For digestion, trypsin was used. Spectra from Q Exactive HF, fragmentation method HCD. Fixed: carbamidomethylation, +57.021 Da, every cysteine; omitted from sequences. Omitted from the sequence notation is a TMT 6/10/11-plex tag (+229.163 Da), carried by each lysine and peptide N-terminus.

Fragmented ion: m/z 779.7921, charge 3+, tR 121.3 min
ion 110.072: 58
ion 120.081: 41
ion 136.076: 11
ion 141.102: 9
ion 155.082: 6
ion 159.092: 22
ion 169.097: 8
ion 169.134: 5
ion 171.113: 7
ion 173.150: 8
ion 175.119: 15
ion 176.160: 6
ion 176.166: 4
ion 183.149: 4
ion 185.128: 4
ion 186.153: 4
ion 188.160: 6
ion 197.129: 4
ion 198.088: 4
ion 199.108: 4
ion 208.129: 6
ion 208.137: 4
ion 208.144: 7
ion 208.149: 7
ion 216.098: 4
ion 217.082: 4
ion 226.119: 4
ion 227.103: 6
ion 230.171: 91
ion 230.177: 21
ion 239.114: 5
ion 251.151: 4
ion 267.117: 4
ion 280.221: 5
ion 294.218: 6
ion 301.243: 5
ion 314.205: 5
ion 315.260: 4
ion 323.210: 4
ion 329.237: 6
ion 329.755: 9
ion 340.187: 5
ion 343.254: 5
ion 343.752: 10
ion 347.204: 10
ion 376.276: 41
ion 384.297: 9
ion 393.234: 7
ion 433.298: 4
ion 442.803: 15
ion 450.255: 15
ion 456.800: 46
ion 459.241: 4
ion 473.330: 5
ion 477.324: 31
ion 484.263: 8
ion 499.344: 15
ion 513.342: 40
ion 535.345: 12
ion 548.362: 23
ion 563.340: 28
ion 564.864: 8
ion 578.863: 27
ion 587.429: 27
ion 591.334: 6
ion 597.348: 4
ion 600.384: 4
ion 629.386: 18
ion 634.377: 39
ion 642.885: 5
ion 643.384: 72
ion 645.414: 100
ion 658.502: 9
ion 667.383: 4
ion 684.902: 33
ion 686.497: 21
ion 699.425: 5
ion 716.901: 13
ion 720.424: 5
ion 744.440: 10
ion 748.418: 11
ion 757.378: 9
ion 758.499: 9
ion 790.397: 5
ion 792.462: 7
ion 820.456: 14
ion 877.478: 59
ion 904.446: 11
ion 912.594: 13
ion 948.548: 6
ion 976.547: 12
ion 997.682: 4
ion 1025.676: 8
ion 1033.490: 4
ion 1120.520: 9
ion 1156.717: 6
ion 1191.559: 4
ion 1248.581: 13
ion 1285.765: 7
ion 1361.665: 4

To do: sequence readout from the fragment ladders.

At charge 3+, a precursor m/z of 779.7921 gives a neutral mass of 2336.354 Da.

y ladder as read from the C-terminus, with water plus a proton (19.018) as the base:
y1 376.276: +357.258 = K(+229.16)
y2 477.324: +101.048 = T
y3 548.362: +71.038 = A
y4 645.414: +97.052 = P
y5 758.499: +113.085 = L/I
End of the y ladder to MH+: 1578.86 = an unresolved gap

b fragments, read from the N-terminus, starting with one proton (1.007):
b1 587.429: +586.422 = K(+229.16) with the terminal +229.16
b2 686.497: +99.068 = V
b4 912.594: +226.097 = a gap that could be E + P
b5 1025.676: +113.082 = L/I
b6 1156.717: +131.041 = M
b7 1285.765: +129.048 = E

Given the precursor mass, the b ion at 1285.765 and the y ion at 758.499 break bonds that are 294.11 apart: a gap that could be F + M(+15.99), or M + Y

These singly charged ions give only part of the sequence: KV(226.097 Da)LME(294.11 Da)LPATK. Mass does not tell L from I, so L stands for either.

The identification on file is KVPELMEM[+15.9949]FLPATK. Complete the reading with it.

226.097: PE, 226.095 by calculation
294.11: M[+15.9949]F, 294.104 by calculation
Peptide mass: 2336.346 Da (calculated).

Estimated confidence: 0.99
Peak annotations:
y4 645.414
whole tag 230.171
b7(2+) 643.384
b4(2+) 456.800
imm. F 120.081
y1 376.276
b5(2+) 513.342
b7-H2O(2+) 634.377
y2 477.324
b1 587.429
b6(2+) 578.863
y3 548.362
b2 686.497
b4 912.594
b8(2+) 716.901
b2(2+) 343.752
y5 758.499
int(PA-CO) 141.102
a2 658.502
b5 1025.676
int(PA) 169.097
b7 1285.765
b6 1156.717
b1(2+) 294.218
int(PE) 227.103
int(PEL) 340.187
y4-H2O(2+) 314.205
int(VP-CO) 169.134
a5 997.682
int(VP) 197.129
y4(2+) 323.210
int(PE-CO) 199.108